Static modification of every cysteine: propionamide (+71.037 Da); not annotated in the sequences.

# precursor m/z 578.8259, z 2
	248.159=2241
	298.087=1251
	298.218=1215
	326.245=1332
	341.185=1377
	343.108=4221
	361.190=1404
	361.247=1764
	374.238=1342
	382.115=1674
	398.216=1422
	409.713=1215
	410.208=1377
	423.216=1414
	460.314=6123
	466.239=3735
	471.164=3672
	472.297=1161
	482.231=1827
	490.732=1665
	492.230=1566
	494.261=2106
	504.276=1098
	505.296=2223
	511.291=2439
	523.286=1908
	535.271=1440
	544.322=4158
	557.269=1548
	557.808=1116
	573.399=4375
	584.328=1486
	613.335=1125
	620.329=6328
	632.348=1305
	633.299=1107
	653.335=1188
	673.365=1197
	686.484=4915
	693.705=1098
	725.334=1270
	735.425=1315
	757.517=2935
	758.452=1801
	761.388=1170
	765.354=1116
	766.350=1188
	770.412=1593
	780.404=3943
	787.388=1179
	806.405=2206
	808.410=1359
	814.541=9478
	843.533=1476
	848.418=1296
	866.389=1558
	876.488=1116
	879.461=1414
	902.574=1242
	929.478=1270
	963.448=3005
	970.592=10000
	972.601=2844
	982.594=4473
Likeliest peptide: DHMSLIVTIK - very low, 35% or something unlisted - medium, 65%
Neutral mass: 1155.637 Da
Fragment assignments: 460.314 (y4), 686.484 (y6), 573.399 (y5), 471.164 (b4), 361.247 (y3)

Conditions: Derived from Homo sapiens. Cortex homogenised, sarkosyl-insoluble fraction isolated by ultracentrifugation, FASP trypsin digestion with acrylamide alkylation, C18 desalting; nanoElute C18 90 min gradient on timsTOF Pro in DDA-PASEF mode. Experimental condition: material: cerebral cortex; clinical group: Alzheimer disease; extract: sarkosyl-insoluble fraction. Proteolysis was carried out with trypsin. Spectra from timsTOF Pro.